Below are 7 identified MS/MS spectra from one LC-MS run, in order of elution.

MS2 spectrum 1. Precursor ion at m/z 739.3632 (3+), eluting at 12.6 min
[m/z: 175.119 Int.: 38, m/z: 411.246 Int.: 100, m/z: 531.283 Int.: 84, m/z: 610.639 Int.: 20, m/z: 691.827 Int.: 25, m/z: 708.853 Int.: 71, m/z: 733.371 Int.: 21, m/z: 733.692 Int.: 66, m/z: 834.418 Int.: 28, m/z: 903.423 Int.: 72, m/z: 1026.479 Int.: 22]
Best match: SALDRQEPEEARPGPGDHVR
How sure: strong
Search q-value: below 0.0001
Source protein: Holdfast synthesis protein HfsA (hfsA, A0A0H3CCB5)
Organism: Caulobacter vibrioides
Fragment assignments: 175.12 is y1+ | 411.25 is y3+ | 531.28 is y10++ | 708.85 is y13++ | 733.69 is p-NH3+++ | 834.42 is y8+ | 903.42 is b17++ | 1026.48 is b9+

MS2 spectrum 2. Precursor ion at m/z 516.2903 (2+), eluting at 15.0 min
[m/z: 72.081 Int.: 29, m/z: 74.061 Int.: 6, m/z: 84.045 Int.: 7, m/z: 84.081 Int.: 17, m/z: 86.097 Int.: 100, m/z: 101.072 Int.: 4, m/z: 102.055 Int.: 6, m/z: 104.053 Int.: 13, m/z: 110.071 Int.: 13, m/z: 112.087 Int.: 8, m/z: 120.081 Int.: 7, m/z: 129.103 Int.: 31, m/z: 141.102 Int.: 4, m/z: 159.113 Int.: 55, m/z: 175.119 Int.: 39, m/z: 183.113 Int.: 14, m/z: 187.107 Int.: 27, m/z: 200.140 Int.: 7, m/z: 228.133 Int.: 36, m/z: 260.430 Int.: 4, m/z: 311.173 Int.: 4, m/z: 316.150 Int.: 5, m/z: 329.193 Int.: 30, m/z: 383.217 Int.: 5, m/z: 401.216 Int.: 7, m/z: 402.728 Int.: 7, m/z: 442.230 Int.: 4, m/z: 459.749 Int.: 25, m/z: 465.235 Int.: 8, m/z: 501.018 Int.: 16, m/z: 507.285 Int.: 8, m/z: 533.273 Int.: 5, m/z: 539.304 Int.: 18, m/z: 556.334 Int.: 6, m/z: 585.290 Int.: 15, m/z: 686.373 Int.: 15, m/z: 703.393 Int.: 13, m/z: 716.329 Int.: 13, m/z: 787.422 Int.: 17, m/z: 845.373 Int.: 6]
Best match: LNTFARPGR
How sure: very strong
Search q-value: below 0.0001
Source protein: Chemoreceptor McpA (mcpA, Q00986)
Organism: Caulobacter vibrioides
Fragment assignments: 74.06 is T immonium | 86.10 is L/I immonium | 112.09 is R-NH3 immonium | 120.08 is F immonium | 175.12 is y1+ | 200.14 is a2+ | 228.13 is b2+ | 311.17 is b3-H2O+ | 329.19 is y3+ | 402.73 is y7++ | 459.75 is y8++ | 507.29 is p-H2O++ | 539.30 is y5-NH3+ | 556.33 is y5+ | 703.39 is b6+ | 787.42 is y7-NH3+
Probable co-eluting peptide: SVEMAMAHR (2+), giving 187.11 is b2+ | 316.15 is b3+ | 383.22 is y3+ | 585.29 is y5+ | 716.33 is y6+ | 845.37 is y7+

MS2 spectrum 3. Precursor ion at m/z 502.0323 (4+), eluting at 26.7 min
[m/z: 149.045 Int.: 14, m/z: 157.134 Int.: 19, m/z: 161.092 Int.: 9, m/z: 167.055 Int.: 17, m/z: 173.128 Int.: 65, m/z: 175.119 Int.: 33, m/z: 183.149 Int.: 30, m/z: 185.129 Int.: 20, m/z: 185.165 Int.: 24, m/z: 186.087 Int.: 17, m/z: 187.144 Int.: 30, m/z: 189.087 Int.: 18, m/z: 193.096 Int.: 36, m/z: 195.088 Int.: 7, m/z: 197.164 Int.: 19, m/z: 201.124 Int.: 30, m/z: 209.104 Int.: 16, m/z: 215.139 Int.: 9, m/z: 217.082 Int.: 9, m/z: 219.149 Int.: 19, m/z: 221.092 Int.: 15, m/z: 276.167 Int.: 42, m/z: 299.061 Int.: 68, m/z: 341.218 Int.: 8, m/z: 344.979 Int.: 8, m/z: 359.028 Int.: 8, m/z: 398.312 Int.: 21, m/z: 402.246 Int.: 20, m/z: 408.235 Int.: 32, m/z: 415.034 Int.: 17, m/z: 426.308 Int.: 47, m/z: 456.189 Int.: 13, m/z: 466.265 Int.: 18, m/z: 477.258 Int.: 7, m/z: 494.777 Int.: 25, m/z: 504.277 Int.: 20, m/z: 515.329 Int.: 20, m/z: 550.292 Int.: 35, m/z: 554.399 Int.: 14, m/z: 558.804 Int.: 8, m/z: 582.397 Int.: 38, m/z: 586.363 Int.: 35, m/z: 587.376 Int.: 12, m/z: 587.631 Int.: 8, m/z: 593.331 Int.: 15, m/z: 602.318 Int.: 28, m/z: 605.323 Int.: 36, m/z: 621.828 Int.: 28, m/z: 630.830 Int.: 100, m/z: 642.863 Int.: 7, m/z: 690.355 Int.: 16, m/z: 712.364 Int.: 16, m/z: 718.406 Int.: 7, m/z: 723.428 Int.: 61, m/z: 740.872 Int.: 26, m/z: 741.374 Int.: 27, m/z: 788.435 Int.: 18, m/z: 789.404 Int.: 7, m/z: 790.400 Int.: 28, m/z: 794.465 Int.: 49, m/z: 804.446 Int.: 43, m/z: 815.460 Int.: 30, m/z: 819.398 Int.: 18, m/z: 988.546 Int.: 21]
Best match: KIAIVGYGSQGHAHALNLR
How sure: very strong
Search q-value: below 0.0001
Source protein: Ketol-acid reductoisomerase (NADP(+)) (ilvC, B8GXW2)
Organism: Caulobacter vibrioides
Fragment assignments: 157.13 is internal IA-CO | 175.12 is y1+ | 185.13 is internal IA | 186.09 is internal QG | 193.10 is internal GY-CO | 195.09 is internal GH | 209.10 is internal HA | 221.09 is internal GY | 341.22 is internal LNL | 398.31 is a4+ | 402.25 is y3+ | 426.31 is b4+ | 466.27 is y8++ | 494.78 is y9++ | 515.33 is y4+ | 550.29 is y10-NH3++ | 554.40 is a6+ | 558.80 is y10++ | 582.40 is b6+ | 586.36 is y5+ | 602.32 is y11++ | 621.83 is y12-H2O++ | 630.83 is y12++ | 712.36 is y13++ | 723.43 is y6+ | 740.87 is y14++ | 741.37 is y14++ 13C | 790.40 is y15++ | 794.47 is y7+ | 988.55 is y9+

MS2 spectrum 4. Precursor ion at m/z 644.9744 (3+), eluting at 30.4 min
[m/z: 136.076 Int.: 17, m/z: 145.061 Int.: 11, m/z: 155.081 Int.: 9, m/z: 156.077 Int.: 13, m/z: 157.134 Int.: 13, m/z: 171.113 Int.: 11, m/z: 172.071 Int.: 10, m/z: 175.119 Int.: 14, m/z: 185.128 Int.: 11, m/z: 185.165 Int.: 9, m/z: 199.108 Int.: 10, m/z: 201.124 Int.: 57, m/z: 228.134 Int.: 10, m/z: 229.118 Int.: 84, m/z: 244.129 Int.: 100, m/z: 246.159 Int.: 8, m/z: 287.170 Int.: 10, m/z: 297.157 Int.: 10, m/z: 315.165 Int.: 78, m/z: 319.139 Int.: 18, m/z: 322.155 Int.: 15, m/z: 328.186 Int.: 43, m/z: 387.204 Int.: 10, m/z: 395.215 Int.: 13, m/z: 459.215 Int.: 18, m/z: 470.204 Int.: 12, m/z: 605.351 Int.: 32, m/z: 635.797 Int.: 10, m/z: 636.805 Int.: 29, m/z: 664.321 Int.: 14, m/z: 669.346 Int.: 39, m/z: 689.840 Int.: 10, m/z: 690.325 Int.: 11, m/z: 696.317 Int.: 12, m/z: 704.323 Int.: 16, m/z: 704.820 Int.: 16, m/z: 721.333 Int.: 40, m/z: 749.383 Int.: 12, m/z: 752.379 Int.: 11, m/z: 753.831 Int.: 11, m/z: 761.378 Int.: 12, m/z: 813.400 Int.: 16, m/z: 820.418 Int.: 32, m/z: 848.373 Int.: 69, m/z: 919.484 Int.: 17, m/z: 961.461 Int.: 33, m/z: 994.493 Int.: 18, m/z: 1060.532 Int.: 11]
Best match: SGVAINGFEGGQM[+15.9949]PLHM[+15.9949]R
How sure: strong
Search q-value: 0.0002
Source protein: Large ribosomal subunit protein uL15 (rplO, B8H4F3)
Organism: Caulobacter vibrioides
Fragment assignments: 145.06 is b2+ | 175.12 is y1+ | 228.13 is internal GVA | 244.13 is b3+ | 287.17 is a4+ | 297.16 is b4-H2O+ | 315.17 is b4+ | 319.14 is internal NGF | 322.16 is y2+ | 395.22 is y3-CH4SO+ | 459.22 is y3+ | 605.35 is y5-CH4SO+ | 669.35 is y5+ | 696.32 is y12++ | 994.49 is y9-CH4SO+

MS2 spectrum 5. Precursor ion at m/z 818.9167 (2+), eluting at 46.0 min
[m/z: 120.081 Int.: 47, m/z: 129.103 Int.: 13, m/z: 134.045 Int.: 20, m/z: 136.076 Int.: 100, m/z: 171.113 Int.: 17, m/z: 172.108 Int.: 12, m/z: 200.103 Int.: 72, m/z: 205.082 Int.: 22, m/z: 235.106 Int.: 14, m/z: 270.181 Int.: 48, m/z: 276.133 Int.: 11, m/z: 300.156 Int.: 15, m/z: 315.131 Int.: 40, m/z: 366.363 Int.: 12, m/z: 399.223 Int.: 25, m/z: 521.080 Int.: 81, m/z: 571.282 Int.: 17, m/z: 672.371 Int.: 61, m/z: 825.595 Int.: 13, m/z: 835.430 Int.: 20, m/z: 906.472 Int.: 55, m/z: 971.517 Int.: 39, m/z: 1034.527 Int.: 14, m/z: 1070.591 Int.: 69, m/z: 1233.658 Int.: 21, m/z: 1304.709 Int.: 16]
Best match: VGLEPFKEAVYAQAD
How sure: very strong
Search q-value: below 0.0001
Source protein: Sulfite reductase, beta subunit (cysI, A0A0H3C5T3)
Organism: Caulobacter vibrioides
Fragment assignments: 120.08 is F immonium | 129.10 is a2+ | 134.05 is y1+ | 136.08 is Y immonium | 171.11 is internal GL | 172.11 is internal AQ-CO | 200.10 is internal AQ | 205.08 is y2+ | 235.11 is internal YA | 270.18 is b3+ | 300.16 is internal GLE | 315.13 is y3-H2O+ | 399.22 is b4+ | 571.28 is y10++ | 672.37 is internal PFKEAV | 971.52 is b9+ | 1070.59 is b10+ | 1233.66 is b11+ | 1304.71 is b12+

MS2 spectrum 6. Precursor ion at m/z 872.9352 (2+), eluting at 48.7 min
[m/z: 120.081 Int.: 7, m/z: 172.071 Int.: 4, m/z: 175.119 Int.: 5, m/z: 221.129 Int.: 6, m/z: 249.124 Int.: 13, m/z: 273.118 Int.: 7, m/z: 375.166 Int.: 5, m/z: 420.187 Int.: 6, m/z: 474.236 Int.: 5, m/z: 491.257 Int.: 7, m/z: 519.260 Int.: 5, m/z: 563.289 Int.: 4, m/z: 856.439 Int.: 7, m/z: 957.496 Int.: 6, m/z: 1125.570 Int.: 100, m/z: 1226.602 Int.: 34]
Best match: FTGNVTPATGFSFGVSR
How sure: strong
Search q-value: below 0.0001
Source protein: Histidine--tRNA ligase (hisS, Q9A2P3)
Organism: Caulobacter vibrioides
Fragment assignments: 120.08 is F immonium | 172.07 is internal GN | 175.12 is y1+ | 221.13 is a2+ | 249.12 is b2+ | 273.12 is internal TGN | 420.19 is b4+ | 474.24 is internal PATGF | 519.26 is b5+ | 563.29 is y11++ | 856.44 is y8+ | 957.50 is y9+ | 1125.57 is y11+ | 1226.60 is y12+

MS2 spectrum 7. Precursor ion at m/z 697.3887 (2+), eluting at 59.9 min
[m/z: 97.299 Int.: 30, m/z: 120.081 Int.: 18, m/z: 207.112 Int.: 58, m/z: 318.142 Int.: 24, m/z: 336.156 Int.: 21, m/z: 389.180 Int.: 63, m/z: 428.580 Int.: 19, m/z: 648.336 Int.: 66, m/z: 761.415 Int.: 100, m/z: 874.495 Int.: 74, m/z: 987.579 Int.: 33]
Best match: SFTALLLSGEISR
How sure: strong
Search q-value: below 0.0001
Source protein: Tetratricopeptide repeat family protein (CCNA_01396, A0A0H3C996)
Organism: Caulobacter vibrioides
Fragment assignments: 120.08 is F immonium | 207.11 is a2+ | 318.14 is b3-H2O+ | 336.16 is b3+ | 389.18 is b4-H2O+ | 648.34 is y6+ | 761.42 is y7+ | 874.50 is y8+ | 987.58 is y9+

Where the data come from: Biological source: Caulobacter vibrioides. Sample conditions: strain: NA1000 derivative; material: cells; extract: anti-FLAG co-immunoprecipitation after formaldehyde crosslinking. Proteins were cut into peptides with trypsin. The spectra come from Q Exactive Plus, and fragmentation was by HCD.